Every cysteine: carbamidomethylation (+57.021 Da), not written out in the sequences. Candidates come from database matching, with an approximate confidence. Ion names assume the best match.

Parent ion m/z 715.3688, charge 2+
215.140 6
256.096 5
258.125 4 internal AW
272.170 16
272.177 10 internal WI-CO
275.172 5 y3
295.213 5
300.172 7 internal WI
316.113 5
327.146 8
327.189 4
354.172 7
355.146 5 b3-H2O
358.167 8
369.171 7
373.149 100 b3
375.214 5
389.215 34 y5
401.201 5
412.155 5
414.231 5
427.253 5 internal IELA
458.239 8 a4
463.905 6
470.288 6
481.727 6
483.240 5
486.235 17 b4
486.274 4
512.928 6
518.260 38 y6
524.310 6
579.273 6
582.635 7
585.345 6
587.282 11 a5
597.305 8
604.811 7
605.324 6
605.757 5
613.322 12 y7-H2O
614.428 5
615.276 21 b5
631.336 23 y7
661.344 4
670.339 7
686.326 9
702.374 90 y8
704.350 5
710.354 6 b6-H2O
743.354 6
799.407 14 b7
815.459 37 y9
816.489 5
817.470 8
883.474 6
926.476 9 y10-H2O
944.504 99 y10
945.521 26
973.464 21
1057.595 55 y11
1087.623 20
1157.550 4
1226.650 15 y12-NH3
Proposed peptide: DAWIELAIEGGAGK
P(correct): 0.99
Lower-ranked matches: nothing close
PTMs: none
Molecular formula: C64H100N16O21
Precursor mass error: -1.3 ppm
Bonds covered: 8 of 13
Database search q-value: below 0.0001
Taxon: Caulobacter vibrioides
Neutral mass: 1428.723 Da
Residues the ladder does not order: D1-W3, A12-K14

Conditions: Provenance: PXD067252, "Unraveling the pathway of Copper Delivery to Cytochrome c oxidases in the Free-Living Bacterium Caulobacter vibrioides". The sample analysed here came from Caulobacter vibrioides NA1000. Recorded for this sample: strain: NA1000; material: whole cells. The proteins were cleaved with trypsin. The peptides were measured on timsTOF Pro.